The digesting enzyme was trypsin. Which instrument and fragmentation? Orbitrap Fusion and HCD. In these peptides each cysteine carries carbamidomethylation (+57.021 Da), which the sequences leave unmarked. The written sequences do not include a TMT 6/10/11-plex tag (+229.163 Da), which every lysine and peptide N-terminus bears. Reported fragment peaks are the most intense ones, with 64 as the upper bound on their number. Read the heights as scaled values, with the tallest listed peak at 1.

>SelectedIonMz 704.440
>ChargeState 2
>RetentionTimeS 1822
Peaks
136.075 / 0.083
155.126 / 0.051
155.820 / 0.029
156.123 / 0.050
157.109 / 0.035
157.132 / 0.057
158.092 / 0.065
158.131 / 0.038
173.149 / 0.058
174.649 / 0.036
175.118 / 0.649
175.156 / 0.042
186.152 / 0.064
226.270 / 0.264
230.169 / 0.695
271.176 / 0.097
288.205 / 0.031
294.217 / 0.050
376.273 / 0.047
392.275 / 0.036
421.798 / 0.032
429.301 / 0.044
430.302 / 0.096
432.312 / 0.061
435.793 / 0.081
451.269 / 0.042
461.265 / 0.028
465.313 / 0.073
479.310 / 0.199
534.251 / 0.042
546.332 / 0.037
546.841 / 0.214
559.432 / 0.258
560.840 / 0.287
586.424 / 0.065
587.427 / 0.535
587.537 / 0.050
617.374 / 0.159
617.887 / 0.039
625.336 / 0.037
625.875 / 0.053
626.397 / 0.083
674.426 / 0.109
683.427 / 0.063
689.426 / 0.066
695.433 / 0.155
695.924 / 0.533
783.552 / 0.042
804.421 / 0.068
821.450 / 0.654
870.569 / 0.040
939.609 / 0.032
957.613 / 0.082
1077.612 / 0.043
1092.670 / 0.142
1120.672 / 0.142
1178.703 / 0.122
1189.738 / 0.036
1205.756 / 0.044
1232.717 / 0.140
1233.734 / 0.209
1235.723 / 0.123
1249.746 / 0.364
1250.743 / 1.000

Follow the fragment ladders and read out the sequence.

For the precursor at m/z 704.440 in charge state 2+, the neutral mass is 1406.865 Da.

y ladder as read from the C-terminus, with water plus a proton (19.018) as the base:
y1 175.118: +156.100 = R
y2 288.205: +113.087 = L/I
y3 451.269: +163.064 = Y
y5 625.336: +174.067 = a gap consistent with S + S
y7 821.450: +196.114 = a gap consistent with P + V
Difference between MH+ and the last y ion: 586.42 = K(+229.16) with the terminal +229.16

b series, N-terminal end first, starting from the mass of a proton (1.007):
b1 587.427: +586.420 = K(+229.16) with the terminal +229.16
b3 783.552: +196.125 = a gap consistent with P + V
b4 870.569: +87.017 = S
b5 957.613: +87.044 = S
b6 1120.672: +163.059 = Y
Between the last b ion and the whole peptide (MH+ - H2O): 269.19 = a gap consistent with L/I + R

Reading, N- to C-terminus: K[196.125]SSYLR (unresolved stretches are given as masses). Mass does not tell L from I, so L stands for either.

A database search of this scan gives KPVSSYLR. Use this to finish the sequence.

196.125: PV, 196.121 by calculation
Calculated mass 1406.865 Da; observed 1406.865 Da.

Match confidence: 0.98
Explained peaks:
136.075 imm. Y
157.109 y1-H2O
158.092 y1-NH3
175.118 y1
230.169 cleaved tag
271.176 y2-NH3
288.205 y2
435.793 b4 2+
451.269 y3
479.310 b5 2+
559.432 a1
560.840 b6 2+
587.427 b1
617.374 b7 2+
625.336 y5
695.433 precursor-H2O 2+
695.924 precursor-NH3 2+
783.552 b3
804.421 y7-NH3
821.450 y7
870.569 b4
939.609 b5-H2O
957.613 b5
1120.672 b6